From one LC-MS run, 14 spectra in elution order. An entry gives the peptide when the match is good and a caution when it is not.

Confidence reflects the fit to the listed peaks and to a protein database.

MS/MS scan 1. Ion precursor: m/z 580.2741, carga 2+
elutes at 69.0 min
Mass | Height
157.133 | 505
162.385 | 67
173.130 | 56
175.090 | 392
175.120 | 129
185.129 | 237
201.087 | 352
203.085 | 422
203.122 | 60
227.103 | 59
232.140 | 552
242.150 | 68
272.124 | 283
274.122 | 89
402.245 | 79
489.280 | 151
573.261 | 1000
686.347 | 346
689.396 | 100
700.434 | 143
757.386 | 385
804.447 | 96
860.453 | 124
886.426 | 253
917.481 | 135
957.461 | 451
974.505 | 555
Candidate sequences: no reliable match

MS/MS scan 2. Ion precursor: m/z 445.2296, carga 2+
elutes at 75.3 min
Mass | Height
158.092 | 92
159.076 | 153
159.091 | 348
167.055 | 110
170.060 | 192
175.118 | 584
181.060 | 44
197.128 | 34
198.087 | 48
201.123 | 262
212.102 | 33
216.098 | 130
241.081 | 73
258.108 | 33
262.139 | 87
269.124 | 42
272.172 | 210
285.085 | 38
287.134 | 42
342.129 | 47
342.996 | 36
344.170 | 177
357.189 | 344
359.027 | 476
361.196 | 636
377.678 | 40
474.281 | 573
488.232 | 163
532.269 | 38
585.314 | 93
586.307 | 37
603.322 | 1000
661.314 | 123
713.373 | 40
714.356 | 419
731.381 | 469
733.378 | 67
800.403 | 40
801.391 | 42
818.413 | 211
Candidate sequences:
1) ASQELWR	95%
Mass error: -0.8 ppm
Matched peaks: y1-NH3 158.092, b2 159.076, W immonium 159.091, y1 175.118, int SQ-H2O 198.087, int SQ 216.098, int QE 258.108, b3-H2O 269.124, b3 287.134, y2-NH3 344.170, y5-H2O^2 357.189, y2 361.196, y3 474.281, y4-H2O 585.314, y4 603.322, y5-H2O 713.373, y5-NH3 714.356, y5 731.381, y6-H2O 800.403, y6-NH3 801.391, y6 818.413

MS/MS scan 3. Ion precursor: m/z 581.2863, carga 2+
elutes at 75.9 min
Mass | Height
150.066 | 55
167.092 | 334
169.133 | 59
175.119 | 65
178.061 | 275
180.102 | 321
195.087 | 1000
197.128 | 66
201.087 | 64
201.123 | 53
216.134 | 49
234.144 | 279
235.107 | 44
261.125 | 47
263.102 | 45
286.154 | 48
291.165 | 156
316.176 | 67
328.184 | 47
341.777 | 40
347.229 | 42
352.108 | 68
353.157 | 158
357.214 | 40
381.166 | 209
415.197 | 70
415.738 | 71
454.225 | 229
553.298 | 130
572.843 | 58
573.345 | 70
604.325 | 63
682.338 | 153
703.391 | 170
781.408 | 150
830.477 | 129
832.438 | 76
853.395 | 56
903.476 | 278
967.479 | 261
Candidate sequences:
1) GHWVEVYGSK	99%
Mass error: -2.9 ppm
Matched peaks: a2 167.092, b2 195.087, y2-H2O 216.134, y2 234.144, int WV 286.154, y3 291.165, int VEV 328.184, b3 381.166, int WVE 415.197, y4 454.225, y5 553.298, y6 682.338, y7 781.408, b7-H2O 853.395, y8 967.479

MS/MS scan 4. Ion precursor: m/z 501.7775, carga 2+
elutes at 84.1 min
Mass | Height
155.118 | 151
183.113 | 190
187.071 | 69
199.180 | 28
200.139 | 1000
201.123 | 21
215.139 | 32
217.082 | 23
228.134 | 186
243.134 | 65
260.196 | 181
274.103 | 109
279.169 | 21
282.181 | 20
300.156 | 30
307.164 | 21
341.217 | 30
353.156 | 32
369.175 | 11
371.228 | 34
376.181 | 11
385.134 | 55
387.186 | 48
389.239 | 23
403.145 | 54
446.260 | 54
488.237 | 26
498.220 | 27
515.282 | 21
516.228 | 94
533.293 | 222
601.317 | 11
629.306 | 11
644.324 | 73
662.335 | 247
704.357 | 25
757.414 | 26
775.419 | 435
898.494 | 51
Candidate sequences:
1) NIIESGELK	95%
Mass error: +1.1 ppm
Matched peaks: int GE 187.071, a2 200.139, int IE-CO 215.139, int ES 217.082, b2 228.134, int IE 243.134, y2 260.196, int ESG 274.103, int GEL 300.156, b3 341.217, y3-H2O 371.228, int IESG 387.186, y3 389.239, int ESGE 403.145, y4 446.260, y5-H2O 515.282, y5 533.293, y6-H2O 644.324, y6 662.335, y7-H2O 757.414, y7 775.419

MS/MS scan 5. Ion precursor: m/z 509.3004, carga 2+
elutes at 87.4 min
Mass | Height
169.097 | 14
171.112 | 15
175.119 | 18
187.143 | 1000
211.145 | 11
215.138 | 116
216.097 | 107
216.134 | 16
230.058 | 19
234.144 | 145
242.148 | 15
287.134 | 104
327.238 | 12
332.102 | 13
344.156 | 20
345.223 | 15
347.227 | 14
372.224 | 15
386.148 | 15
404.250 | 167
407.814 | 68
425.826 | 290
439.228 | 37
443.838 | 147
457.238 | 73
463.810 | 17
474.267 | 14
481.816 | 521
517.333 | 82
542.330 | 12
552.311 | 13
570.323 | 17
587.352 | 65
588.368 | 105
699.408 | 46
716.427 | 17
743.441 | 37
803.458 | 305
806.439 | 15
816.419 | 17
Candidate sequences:
1) TISQALGISK	99%
Mass error: -0.4 ppm
Matched peaks: int LG 171.112, a2 187.143, b2 215.138, int SQ 216.097, y2-H2O 216.134, y2 234.144, int ALG 242.148, int SQA 287.134, y3 347.227, y4 404.250, y5 517.333, y6 588.368, y7 716.427, y8 803.458

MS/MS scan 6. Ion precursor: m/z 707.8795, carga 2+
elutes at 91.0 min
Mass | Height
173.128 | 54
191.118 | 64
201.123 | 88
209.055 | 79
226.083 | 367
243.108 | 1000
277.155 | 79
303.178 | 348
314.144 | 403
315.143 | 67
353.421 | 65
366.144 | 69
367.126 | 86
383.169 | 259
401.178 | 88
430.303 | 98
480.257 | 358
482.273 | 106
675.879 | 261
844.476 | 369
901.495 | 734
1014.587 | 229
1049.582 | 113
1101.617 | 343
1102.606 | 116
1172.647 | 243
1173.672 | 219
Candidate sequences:
1) NQASLGPSTEAIVK	90%
Mass error: -1.3 ppm
Matched peaks: int SL-CO 173.128, int SL 201.123, b2-NH3 226.083, b2 243.108, b3 314.144, b4-H2O 383.169, b4 401.178, y4 430.303, y8 844.476, y9 901.495, y10 1014.587, y11 1101.617, y12 1172.647

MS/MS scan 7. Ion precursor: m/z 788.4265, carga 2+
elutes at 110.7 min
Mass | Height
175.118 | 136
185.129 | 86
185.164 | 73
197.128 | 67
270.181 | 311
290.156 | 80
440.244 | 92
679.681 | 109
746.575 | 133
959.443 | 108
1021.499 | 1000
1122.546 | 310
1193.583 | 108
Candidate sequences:
1) IGVIATPATAASNAYR	90%
Mass error: -2.0 ppm
Matched peaks: y1 175.118, int IA 185.129, b3 270.181, y10 1021.499, y11 1122.546, y12 1193.583

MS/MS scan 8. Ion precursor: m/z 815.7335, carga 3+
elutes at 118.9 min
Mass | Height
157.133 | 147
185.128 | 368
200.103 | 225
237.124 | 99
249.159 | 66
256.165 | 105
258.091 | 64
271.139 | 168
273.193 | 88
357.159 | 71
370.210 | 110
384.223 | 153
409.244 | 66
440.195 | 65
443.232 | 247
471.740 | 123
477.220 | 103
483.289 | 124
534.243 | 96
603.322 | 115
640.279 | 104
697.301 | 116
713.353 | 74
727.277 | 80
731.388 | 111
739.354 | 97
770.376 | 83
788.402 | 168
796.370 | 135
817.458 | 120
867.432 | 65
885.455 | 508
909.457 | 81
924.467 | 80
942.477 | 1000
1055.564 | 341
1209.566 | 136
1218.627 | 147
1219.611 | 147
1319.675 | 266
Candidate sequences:
1) IAAQVDDGPC[+57.0215]VTYIGPGGAGHYVK	99%
Mass error: -0.3 ppm
Matched peaks: a2 157.133, b2 185.128, int AQ 200.103, b3 256.165, int PC[+57.0215] 258.091, int AAQ 271.139, int PC[+57.0215]V 357.159, int AAQV 370.210, b4 384.223, y3 409.244, y9^2 443.232, y10^2 471.740, int PGGAGH 477.220, b5 483.289, y5 603.322, b7 713.353, y7 731.388, b8 770.376, y8 788.402, b9 867.432, y9 885.455, y10 942.477, y11 1055.564, b12-H2O 1209.566, y12 1218.627, y13 1319.675

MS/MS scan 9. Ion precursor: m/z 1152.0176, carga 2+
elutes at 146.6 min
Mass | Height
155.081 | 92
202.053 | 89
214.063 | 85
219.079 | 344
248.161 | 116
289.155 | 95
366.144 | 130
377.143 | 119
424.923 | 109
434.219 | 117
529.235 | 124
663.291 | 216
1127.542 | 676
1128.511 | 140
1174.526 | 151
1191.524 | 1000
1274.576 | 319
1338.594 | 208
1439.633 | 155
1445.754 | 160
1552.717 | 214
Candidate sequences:
1) AM[+15.9949]FNDGVLTFPAM[+15.9949]NVNDADTK	90%
Mass error: -1.7 ppm
Matched peaks: b2-CH4SO 155.081, b2 219.079, y2 248.161, b3 366.144, int FND 377.143, y4 434.219, y6 663.291, y11 1191.524, y12 1338.594, y13 1439.633, y14 1552.717

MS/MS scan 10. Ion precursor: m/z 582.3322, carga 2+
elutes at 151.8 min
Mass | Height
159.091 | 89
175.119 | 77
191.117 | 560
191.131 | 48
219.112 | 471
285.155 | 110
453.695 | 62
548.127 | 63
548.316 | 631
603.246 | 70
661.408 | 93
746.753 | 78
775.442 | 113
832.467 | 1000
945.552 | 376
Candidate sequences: no reliable match

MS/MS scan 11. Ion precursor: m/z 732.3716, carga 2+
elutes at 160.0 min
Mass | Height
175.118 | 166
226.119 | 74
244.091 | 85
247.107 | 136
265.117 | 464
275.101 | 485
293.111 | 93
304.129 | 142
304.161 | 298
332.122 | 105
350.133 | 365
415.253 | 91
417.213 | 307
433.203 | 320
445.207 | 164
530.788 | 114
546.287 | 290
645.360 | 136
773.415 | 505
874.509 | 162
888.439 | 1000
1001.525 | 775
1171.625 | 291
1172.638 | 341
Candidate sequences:
1) EYGLIDQVIEER	99%
Mass error: -1.2 ppm
Matched peaks: y1 175.118, int DQ 244.091, a2 265.117, b2-H2O 275.101, b2 293.111, y2 304.161, b3-H2O 332.122, b3 350.133, y3 433.203, b4-H2O 445.207, y4 546.287, y5 645.360, y6 773.415, y7 888.439, y8 1001.525, y10 1171.625, y10 13C 1172.638

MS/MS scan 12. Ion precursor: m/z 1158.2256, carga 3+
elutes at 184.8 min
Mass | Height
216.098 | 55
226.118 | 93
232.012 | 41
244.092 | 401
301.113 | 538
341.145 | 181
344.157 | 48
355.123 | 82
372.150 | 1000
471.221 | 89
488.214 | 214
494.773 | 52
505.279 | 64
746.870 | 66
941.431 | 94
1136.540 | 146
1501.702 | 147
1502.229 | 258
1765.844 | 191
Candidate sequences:
1) NEGAVPQDFPVPFAHTPSFVGSHITGYDNMLK	60%
Matched peaks: a2 216.098, int PQ 226.118, b2 244.092, b3 301.113, int PQD 341.145, a4 344.157, b4-NH3 355.123, b4 372.150, b5 471.221, int PQDF 488.214, y4 505.279, y8 941.431, b11-H2O 1136.540, y27^2 1501.702, y16 1765.844

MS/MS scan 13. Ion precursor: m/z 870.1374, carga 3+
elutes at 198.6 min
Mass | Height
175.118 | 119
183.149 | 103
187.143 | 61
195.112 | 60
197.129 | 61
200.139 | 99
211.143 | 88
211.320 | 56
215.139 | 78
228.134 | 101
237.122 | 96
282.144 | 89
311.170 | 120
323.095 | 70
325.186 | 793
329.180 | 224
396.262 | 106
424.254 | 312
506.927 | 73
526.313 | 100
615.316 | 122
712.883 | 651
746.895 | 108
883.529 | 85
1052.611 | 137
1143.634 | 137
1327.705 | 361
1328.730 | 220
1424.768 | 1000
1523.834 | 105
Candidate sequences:
1) ITNIDGFPINVPPSPYMLLTLHR	90%
Mass error: +0.8 ppm
Matched peaks: y1 175.118, int PI-CO 183.149, a2 187.143, int PP 195.112, b2-H2O 197.129, int NI-CO 200.139, int PI 211.143, b2 215.139, int NI 228.134, int PPS 282.144, b3-H2O 311.170, int PIN 325.186, b3 329.180, b4-H2O 424.254, y4 526.313, y12^2 712.883, y7 883.529, y9 1143.634, y11 1327.705, y12 1424.768, y13 1523.834

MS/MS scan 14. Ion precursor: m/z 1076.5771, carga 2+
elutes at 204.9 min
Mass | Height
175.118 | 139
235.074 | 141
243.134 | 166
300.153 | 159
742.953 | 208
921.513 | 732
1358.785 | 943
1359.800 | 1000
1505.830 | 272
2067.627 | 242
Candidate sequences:
1) LEGISM[+15.9949]FPINLGQTFSLLR	90%
Mass error: -0.1 ppm
Matched peaks: y1 175.118, int SM[+15.9949] 235.074, b2 243.134, b3 300.153, y8 921.513, y12 1358.785, y12 13C 1359.800, y13 1505.830

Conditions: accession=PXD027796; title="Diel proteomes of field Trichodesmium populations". Experimental condition: organism: Trichodesmium; material: colonies of mixed morphology; setting: open ocean surface, subtropical Atlantic; extract: SDS protein extract, tryptic digest. Protease for the digest: trypsin. Instrument of acquisition: Q Exactive HF.